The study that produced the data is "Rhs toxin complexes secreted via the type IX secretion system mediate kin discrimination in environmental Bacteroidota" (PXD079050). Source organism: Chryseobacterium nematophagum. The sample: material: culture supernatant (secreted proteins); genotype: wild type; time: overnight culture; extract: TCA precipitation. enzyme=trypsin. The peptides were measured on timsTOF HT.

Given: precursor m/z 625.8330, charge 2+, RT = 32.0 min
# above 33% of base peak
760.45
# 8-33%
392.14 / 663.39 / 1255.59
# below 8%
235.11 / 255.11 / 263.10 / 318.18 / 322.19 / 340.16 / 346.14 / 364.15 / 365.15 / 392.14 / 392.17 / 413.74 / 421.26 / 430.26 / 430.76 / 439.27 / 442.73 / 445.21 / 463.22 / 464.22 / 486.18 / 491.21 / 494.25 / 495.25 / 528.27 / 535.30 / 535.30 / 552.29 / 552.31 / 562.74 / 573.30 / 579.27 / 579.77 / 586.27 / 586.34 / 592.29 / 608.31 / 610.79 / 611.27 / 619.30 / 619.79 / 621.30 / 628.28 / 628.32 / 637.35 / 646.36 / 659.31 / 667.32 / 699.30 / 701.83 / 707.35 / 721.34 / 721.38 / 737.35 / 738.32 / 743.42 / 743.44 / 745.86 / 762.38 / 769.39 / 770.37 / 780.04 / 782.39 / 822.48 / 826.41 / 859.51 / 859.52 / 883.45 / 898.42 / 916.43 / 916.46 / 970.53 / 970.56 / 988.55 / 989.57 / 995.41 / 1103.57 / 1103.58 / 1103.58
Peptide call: FDEVPKNVFR (0.99)
Monoisotopic mass: 1249.6455 Da
Intensity explained: 60%
Backbone bonds with an ion: 8 of 9
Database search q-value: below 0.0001
Neutral mass: 1249.651 Da
Order not shown by the fragments: F9-R10
Fragment ions: 235.11 a2; 263.10 b2; 322.19 y2; 364.15 a3; 392.14 b3; 421.26 y3; 430.26 y7++; 439.27 internal-VPKN; 463.22 a4; 491.21 b4; 535.30 y4; 552.29 y9++; 586.34 internal-PKNVF; 646.36 y5-NH3; 663.39 y5; 743.42 y6-NH3; 760.45 y6; 859.52 y7; 970.56 y8-H2O; 988.55 y8; 1103.58 y9